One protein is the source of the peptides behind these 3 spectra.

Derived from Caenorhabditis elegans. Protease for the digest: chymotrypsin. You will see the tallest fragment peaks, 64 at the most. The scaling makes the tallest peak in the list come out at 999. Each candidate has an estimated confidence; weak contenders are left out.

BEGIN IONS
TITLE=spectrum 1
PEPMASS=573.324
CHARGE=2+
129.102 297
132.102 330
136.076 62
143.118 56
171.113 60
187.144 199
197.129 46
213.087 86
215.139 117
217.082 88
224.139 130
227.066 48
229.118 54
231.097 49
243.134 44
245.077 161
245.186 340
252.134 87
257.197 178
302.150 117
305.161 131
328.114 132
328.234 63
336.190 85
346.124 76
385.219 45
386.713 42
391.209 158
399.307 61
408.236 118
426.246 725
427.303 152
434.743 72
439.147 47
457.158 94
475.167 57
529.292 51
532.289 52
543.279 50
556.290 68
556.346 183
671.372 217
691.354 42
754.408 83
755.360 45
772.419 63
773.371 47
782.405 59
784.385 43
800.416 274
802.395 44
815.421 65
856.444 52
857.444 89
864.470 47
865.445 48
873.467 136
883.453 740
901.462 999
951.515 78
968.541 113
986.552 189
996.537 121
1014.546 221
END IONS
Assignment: KKAVEDETLL
Confidence: 99%
Peak labels:
132.102 y1
245.186 y2
257.197 b2
328.234 b3
427.303 b4
556.346 b5
671.372 b6
336.190 b6^2
800.416 b7
901.462 b8
1014.546 b9
782.405 b7-H2O
883.453 b8-H2O
996.537 b9-H2O
399.307 a4
772.419 a7
873.467 a8
986.552 a9
143.118 internal-AV-CO
171.113 internal-AV
187.144 internal-TL-CO
197.129 internal-TL-H2O
213.087 internal-ET-H2O
215.139 internal-TL
217.082 internal-ED-CO
227.066 internal-ED-H2O
229.118 internal-VE
231.097 internal-ET
245.077 internal-ED
328.114 internal-DET-H2O
346.124 internal-DET
475.167 internal-EDET

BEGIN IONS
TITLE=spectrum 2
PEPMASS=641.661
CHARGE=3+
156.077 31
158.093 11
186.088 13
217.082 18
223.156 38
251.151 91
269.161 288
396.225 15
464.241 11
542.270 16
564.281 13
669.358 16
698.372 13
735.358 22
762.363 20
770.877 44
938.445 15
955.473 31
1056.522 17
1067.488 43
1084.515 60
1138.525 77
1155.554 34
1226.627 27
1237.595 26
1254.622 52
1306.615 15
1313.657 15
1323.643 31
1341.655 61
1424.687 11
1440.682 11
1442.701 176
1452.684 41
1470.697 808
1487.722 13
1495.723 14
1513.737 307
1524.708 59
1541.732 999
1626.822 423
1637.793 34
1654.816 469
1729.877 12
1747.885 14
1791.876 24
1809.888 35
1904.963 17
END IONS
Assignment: NAARERQEEAVSEAIHL
Confidence: 99%
Peak labels:
269.161 y2
669.358 y6
186.088 b2
542.270 b5
698.372 b6
955.473 b8
1084.515 b9
1155.554 b10
1254.622 b11
1341.655 b12
1470.697 b13
1541.732 b14
1654.816 b15
1791.876 b16
251.151 y2-H2O
938.445 b8-NH3
1067.488 b9-NH3
1138.525 b10-NH3
1237.595 b11-NH3
1323.643 b12-H2O
1452.684 b13-H2O
1524.708 b14-NH3
762.363 b14-H2O^2
1637.793 b15-NH3
158.093 a2
1056.522 a9
1226.627 a11
1313.657 a12
1442.701 a13
1513.737 a14
1626.822 a15
217.082 internal-SE

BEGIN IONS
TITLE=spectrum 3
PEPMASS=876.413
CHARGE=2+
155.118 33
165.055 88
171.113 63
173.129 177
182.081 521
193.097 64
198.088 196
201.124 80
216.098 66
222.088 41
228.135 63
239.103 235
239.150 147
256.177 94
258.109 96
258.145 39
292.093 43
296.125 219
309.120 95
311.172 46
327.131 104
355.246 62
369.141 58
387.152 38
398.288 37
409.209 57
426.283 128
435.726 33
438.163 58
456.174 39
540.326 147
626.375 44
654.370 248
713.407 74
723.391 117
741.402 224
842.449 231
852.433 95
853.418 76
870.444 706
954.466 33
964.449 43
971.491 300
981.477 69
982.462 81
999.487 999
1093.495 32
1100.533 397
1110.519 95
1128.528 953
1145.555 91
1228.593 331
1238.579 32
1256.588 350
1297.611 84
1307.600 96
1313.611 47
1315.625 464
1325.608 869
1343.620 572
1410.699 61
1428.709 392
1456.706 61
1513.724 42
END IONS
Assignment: VRVANNSEEEQSIGGY
Confidence: 99%
Peak labels:
182.081 y1
239.103 y2
296.125 y3
409.209 y4
256.177 b2
355.246 b3
426.283 b4
540.326 b5
654.370 b6
741.402 b7
870.444 b8
435.726 b8^2
999.487 b9
1128.528 b10
1256.588 b11
1343.620 b12
1456.706 b13
1513.724 b14
239.150 b2-NH3
723.391 b7-H2O
852.433 b8-H2O
853.418 b8-NH3
981.477 b9-H2O
982.462 b9-NH3
1110.519 b10-H2O
1238.579 b11-H2O
1325.608 b12-H2O
398.288 a4
626.375 a6
713.407 a7
842.449 a8
971.491 a9
1100.533 a10
1228.593 a11
1315.625 a12
1428.709 a13
171.113 internal-VA
173.129 internal-SI-CO
198.088 internal-QS-H2O
201.124 internal-SI
216.098 internal-QS
228.135 internal-IGG
258.109 internal-EQ
258.145 internal-SIG
369.141 internal-EEQ-H2O
387.152 internal-EEQ

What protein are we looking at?
Lamin-1 (lmn-1, Q21443).

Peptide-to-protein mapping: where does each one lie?
KKAVEDETLL (194-203), NAARERQEEAVSEAIHL (286-302), VRVANNSEEEQSIGGY (459-474).

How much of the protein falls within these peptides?
They cover 43 of 566 residues (8%).